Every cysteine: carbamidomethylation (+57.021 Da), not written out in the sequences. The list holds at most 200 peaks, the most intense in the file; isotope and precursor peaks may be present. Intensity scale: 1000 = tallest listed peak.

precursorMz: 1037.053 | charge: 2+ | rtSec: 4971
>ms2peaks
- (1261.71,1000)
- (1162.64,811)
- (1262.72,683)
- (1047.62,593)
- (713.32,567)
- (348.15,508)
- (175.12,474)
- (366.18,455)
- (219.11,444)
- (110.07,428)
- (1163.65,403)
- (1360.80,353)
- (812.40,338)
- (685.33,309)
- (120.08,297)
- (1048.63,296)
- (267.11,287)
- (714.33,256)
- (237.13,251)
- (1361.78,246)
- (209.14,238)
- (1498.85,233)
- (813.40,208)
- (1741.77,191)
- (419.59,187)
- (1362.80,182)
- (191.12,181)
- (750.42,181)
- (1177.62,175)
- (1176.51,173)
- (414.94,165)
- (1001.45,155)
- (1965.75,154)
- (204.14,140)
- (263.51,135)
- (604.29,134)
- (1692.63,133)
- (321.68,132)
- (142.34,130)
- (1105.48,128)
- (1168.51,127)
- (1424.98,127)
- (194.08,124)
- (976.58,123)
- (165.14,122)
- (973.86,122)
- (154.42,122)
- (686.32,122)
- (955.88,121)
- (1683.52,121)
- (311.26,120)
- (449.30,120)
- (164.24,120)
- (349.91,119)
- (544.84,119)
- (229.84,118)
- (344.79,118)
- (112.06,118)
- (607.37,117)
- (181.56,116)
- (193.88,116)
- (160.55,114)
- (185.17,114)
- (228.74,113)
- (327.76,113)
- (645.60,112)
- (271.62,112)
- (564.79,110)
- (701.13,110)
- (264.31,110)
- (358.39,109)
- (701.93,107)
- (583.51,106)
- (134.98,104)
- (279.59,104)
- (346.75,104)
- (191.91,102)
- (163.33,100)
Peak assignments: 110.07 [imm H], 120.08 [imm F], 175.12 [y1], 191.12 [a2], 209.14 [int HV-CO], 219.11 [b2], 237.13 [int HV], 267.11 [int EH], 348.15 [b3], 366.18 [int VEH], 685.33 [a6], 713.32 [b6], 714.33 [b6 isotope], 750.42 [y6], 812.40 [b7], 813.40 [b7 isotope], 976.58 [y8], 1047.62 [y9], 1048.63 [y9 isotope], 1162.64 [y10], 1163.65 [y10 isotope], 1261.71 [y11], 1262.72 [y11 isotope], 1360.80 [y12]
Interpretation: FAEVEHVVN(deam)AILFLLSDR - 99%
Calculated mass: 2072.0942 Da
Explained intensity: 58%
Bond coverage: 9 of 17
Protein: L-xylulose reductase (DCXR, Q7Z4W1)
Residues whose order the peaks leave open: F1-A2, V4-H6, F13-D17

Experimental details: Organism(s): Homo sapiens. Experimental condition: clinical group: histologically normal; time: adult; material: liver; extract: basic reversed-phase peptide fractionation; method: basic reversed-phase fractionation, LTQ Orbitrap Elite; fraction: 03. Digestion protease: trypsin. Fragmented using HCD.